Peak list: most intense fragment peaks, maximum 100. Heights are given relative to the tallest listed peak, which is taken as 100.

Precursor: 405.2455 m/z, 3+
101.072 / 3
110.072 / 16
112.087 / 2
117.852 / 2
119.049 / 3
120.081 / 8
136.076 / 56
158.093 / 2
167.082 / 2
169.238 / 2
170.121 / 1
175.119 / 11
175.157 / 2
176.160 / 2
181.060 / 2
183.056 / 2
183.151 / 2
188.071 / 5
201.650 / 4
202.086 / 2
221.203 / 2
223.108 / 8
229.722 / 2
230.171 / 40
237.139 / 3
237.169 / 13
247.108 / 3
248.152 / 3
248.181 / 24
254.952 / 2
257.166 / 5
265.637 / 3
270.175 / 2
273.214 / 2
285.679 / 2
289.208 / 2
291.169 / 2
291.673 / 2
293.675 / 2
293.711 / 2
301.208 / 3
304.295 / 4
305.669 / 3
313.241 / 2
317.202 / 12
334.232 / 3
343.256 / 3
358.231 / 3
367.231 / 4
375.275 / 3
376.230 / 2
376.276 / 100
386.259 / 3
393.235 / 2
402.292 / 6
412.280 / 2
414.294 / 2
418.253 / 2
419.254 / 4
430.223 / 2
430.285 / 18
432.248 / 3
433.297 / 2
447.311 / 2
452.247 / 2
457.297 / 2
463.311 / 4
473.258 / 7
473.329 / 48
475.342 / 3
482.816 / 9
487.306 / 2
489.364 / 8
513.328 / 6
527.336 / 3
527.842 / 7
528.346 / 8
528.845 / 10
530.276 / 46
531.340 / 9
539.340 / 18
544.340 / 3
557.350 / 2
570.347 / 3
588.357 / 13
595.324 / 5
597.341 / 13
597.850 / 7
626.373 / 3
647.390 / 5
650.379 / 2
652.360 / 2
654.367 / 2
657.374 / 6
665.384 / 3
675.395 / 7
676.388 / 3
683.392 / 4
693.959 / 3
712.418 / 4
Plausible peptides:
  [TMT6plex]-SITGSYK[TMT6plex] 0.99
Modifications: a TMT 6/10/11-plex tag on the N-terminus and a TMT 6/10/11-plex tag on K7 | Calculated monoisotopic mass: 1212.7120 Da | Bond coverage: 6 of 6 | Precursor neutral mass: 1212.715 Da | Residues the ladder does not order: none
Fragment annotation: 136.076 = imm(Y), 230.171 = cleaved tag, 270.175 = y2^2, 289.208 = a1, 317.202 = b1, 376.276 = y1, 402.292 = a2, 412.280 = b2-H2O, 430.285 = b2, 513.328 = b3-H2O, 531.340 = b3, 539.340 = y2, 570.347 = b4-H2O, 588.357 = b4, 626.373 = y3, 647.390 = a5, 657.374 = b5-H2O, 665.384 = y4-H2O, 675.395 = b5, 683.392 = y4

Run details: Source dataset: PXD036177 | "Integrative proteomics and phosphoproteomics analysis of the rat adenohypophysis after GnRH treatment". The sample was prepared from Rattus norvegicus. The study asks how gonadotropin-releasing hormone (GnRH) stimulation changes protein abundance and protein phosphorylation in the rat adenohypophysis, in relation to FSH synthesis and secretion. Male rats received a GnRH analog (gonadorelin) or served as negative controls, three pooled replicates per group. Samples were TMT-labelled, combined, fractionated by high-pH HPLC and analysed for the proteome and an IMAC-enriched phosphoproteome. Proteolysis was carried out with trypsin. Spectra from Q Exactive HF, fragmentation method HCD.